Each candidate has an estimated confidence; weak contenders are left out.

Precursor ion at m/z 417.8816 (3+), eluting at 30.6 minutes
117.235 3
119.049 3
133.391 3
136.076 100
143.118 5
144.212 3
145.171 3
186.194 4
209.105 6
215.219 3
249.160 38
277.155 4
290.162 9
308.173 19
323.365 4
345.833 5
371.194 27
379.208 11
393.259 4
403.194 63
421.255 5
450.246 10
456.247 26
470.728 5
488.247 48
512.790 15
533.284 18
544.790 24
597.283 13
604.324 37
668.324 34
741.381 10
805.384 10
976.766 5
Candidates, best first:
- YLGIHAM(+15.99)AFGR | 0.99
PTMs: oxidation on M7; Share of listed intensity explained: 90%; Bonds covered: 7 of 10; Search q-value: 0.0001; Measured neutral mass: 1250.623 Da; Order taken from the database: G3-I4, F9-R11
Peak identities: immonium Y = 136.08; internal HA = 209.11; a2 = 249.16; b2 = 277.16; internal GIH = 308.17; y7-CH4SO 2+ = 371.19; y3 = 379.21; y7 2+ = 403.19; internal LGIH = 421.26; y4 = 450.25; y9-CH4SO 2+ = 456.25; y9 2+ = 488.25; y10-CH4SO 2+ = 512.79; y5-CH4SO = 533.28; y10 2+ = 544.79; y5 = 597.28; y6-CH4SO = 604.32; y6 = 668.32; y7-CH4SO = 741.38; y7 = 805.38

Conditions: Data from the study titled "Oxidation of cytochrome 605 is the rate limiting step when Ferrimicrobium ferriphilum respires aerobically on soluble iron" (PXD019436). The biological source of the sample is Ferrimicrobium acidiphilum DSM 19497. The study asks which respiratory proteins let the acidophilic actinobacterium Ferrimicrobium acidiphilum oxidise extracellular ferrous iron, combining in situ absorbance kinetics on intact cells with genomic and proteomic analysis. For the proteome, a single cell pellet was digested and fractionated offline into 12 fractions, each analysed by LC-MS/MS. Cleavage enzyme: trypsin. Instrument and fragmentation method: Orbitrap Fusion, HCD.